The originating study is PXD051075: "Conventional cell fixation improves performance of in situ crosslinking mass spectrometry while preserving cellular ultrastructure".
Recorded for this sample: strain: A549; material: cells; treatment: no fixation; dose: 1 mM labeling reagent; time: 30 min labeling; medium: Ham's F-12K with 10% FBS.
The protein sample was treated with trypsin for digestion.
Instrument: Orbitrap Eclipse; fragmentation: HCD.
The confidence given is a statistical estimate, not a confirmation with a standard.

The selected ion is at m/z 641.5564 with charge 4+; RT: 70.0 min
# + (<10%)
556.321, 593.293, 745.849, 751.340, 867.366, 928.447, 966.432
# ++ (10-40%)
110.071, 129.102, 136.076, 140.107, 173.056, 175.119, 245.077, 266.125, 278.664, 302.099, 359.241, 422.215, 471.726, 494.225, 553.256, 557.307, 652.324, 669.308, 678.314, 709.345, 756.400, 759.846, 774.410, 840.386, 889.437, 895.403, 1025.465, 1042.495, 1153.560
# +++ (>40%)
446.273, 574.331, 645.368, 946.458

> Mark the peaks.
110.07 is imm. H, 136.08 is imm. Y, 173.06 is GD internal, 175.12 is y1, 245.08 is DE internal, 266.13 is b2, 278.66 is y4-H2O++, 302.10 is GDE internal, 359.24 is y2, 422.22 is b4, 446.27 is y3, 494.23 is KDSY internal, 553.26 is b5, 556.32 is y4-H2O, 557.31 is y4-NH3, 574.33 is y4, 645.37 is y5, 652.32 is b6, 669.31 is b13-H2O++, 678.31 is b13++, 709.35 is b7, 756.40 is y6-H2O, 759.85 is b14++, 774.41 is y6, 840.39 is b8, 889.44 is y7, 895.40 is b17++, 928.45 is y8-H2O, 946.46 is y8, 1025.47 is b10, 1153.56 is b11

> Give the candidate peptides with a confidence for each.
HQGVMVGMGQKDSYVGDEAQSK(prop)R
Certainty: 90%

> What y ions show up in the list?
y1, y2, y3, y4, y5, y6, y7 and y8.

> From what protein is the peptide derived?
Actin, cytoplasmic 2 (ACTG1, P63261, Homo sapiens), residues 40 to 62 (shared; other genes: 5).

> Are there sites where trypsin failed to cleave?
1, located after K11.